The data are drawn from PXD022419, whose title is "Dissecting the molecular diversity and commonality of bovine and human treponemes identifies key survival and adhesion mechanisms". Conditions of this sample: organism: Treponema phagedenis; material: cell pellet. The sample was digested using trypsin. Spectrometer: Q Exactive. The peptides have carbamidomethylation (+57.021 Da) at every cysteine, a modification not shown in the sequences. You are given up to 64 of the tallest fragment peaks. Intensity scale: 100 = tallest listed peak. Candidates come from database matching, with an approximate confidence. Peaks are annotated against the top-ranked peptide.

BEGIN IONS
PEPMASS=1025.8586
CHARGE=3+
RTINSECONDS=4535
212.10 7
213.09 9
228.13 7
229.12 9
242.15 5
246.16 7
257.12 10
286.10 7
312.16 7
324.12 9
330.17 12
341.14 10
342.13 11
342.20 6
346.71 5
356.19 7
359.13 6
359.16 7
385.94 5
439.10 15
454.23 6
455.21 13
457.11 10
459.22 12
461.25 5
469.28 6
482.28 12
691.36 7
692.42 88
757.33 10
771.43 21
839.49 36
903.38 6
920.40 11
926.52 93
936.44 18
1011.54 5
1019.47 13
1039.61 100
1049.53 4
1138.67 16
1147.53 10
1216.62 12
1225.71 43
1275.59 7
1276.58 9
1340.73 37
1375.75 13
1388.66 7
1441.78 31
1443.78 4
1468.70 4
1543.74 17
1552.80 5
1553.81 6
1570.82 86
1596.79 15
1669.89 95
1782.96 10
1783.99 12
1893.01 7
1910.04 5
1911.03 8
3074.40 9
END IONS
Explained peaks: 212.10 = b2-H2O; 213.09 = b2-NH3; 228.13 = VQ internal; 229.12 = VE internal; 242.15 = QI internal; 246.16 = y2; 257.12 = QQ internal; 312.16 = ELS-H2O internal; 330.17 = ELS internal; 341.14 = b3-H2O; 342.13 = b3-NH3; 342.20 = IVE internal; 346.71 = y6²⁺; 356.19 = VQQ internal; 359.16 = b3; 454.23 = b4-H2O; 455.21 = b4-NH3; 469.28 = VQQI internal; 482.28 = y4; 692.42 = y6; 757.33 = b7-H2O; 839.49 = y7; 920.40 = b8-H2O; 926.52 = y8; 1011.54 = y18-NH3²⁺; 1019.47 = b9-H2O; 1039.61 = y9; 1138.67 = y10; 1147.53 = b10-H2O; 1225.71 = y11; 1275.59 = b11-H2O; 1340.73 = y12; 1388.66 = b12-H2O; 1441.78 = y13; 1552.80 = y14-H2O; 1553.81 = y14-H2O 13C; 1570.82 = y14; 1669.89 = y15; 1782.96 = y16; 1893.01 = y17-H2O; 1911.03 = y17
Peptide matches:
1. QTELSESYVQQIVETDSVISFPIHVAR 99%
Monoisotopic mass: 3074.5560 Da
Precursor error: -0.7 ppm
Matched intensity: 80%
Cleavages seen: 15 of 26
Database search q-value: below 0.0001
Measured neutral mass: 3074.554 Da